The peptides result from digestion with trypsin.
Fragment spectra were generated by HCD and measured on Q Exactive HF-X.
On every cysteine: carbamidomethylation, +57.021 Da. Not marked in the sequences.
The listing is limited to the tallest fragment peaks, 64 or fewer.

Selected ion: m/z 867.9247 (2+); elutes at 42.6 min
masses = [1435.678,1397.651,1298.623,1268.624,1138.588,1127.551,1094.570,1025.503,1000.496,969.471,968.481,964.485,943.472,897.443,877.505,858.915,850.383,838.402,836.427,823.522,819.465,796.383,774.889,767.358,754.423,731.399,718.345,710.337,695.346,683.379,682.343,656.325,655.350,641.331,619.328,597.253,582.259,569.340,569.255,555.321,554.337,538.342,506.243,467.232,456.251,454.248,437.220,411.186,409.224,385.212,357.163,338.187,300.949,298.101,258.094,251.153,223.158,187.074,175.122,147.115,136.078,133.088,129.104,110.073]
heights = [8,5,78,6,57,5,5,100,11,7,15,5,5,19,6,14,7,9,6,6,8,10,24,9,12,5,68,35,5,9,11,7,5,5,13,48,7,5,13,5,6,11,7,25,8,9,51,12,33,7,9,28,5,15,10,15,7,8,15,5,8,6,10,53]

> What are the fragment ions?
immonium H at 110.073, immonium Y at 136.078, y1 at 175.122, b2 at 187.074, internal-LH-28 at 223.158, internal-LH at 251.153, internal-HC at 298.101, y2 at 338.187, a4 at 409.224, internal-LHC at 411.186, b4 at 437.220, y3 at 467.232, a5 at 569.255, y4 at 582.259, b5 at 597.253, a6 at 682.343, y5 at 695.346, b6 at 710.337, y12^2+ at 718.345, b7 at 767.358, y13^2+ at 774.889, b8 at 838.402, parent-18^2+ at 858.915, y7 at 897.443, y8 at 968.481, y9 at 1025.503, y10 at 1138.588, y11 at 1298.623, b13 at 1397.651, y12 at 1435.678

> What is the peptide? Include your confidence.
- GELHCIGATTLDEYR | 99%